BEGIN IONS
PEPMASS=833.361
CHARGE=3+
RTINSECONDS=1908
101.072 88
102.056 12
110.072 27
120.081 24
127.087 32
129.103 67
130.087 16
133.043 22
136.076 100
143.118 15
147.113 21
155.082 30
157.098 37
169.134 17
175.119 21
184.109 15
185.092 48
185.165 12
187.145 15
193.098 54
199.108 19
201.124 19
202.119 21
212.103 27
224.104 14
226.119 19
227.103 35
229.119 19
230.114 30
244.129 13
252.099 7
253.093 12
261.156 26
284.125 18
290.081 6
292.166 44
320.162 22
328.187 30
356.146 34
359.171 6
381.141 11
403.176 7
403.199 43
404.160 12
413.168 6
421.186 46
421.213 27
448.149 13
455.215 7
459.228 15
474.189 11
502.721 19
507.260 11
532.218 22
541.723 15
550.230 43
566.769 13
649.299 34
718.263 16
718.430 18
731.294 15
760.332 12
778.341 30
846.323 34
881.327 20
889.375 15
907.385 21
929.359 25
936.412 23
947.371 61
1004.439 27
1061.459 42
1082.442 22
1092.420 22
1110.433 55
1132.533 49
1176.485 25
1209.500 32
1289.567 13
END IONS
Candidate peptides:
1. (cam)-ATFGC(cam)HDTYVLDGPEEVEC(cam)NK (0.75)
Observed mass: 2497.061 Da
Fragment assignments: 136.076 (imm Y), 101.072 (a1), 129.103 (y1-H2O), 947.371 (b8), 1110.433 (b9), 421.186 (y3), 550.230 (y4), 1061.459 (y9), 227.103 (int(PE)), 649.299 (y5), 356.146 (int(PEE)), 846.323 (b7), 127.087 (int(GP-CO)), 1209.500 (b10), 155.082 (int(GP)), 778.341 (y6), 328.187 (int(VLD)), 230.114 (b2), 110.072 (imm H), 1004.439 (y8), 212.103 (b2-H2O), 261.156 (y2), 929.359 (b8-H2O), 1176.485 (y10), 120.081 (imm F), 133.043 (imm C(cam)), 1082.442 (a9), 1092.420 (b9-H2O), 532.218 (y4-H2O), 907.385 (y7), 147.113 (y1), 202.119 (a2), 201.124 (int(LD-CO)), 502.721 (y8 2+), 229.119 (int(LD)), 199.108 (int(PE-CO)), 284.125 (int(GPE)), 130.087 (y1-NH3), 731.294 (b6), 889.375 (y7-H2O), 244.129 (y2-NH3), 1289.567 (y11), 404.160 (y3-NH3), 102.056 (imm E), 760.332 (y6-H2O), 253.093 (int(HD)), 474.189 (b8 2+), 403.176 (y3-H2O), 455.215 (int(PEEV)), 290.081 (int(EC(cam))), 359.171 (b3-H2O), 413.168 (int(GPEE))

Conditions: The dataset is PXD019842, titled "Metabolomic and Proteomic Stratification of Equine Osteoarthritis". The sample was prepared from Equus caballus. Sample details: material: synovial fluid; extract: native (no depletion). Proteins were subjected to digestion with trypsin. Spectrometer: Q Exactive.